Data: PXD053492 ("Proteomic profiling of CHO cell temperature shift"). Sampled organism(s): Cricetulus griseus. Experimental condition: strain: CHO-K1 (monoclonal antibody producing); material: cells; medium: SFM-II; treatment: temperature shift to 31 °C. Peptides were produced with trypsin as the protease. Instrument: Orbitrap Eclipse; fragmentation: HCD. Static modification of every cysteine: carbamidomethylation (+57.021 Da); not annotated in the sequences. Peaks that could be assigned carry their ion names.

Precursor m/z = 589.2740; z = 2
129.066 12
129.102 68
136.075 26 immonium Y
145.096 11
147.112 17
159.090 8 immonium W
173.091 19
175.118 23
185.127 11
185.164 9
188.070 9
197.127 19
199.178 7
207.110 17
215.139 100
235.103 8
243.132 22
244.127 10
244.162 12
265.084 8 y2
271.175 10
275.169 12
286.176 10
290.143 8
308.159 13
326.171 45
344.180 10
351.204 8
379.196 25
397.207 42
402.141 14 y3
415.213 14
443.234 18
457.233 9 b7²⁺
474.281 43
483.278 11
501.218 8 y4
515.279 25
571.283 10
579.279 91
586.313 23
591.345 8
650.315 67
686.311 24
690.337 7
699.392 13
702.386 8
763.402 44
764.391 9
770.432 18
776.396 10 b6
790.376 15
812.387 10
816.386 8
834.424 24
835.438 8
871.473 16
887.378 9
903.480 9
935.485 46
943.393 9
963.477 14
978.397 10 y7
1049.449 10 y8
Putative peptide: KAYWQVHMD
Estimated confidence: fair, 65%
Next best: anything else [speculative, 35%]
Observed mass: 1176.533 Da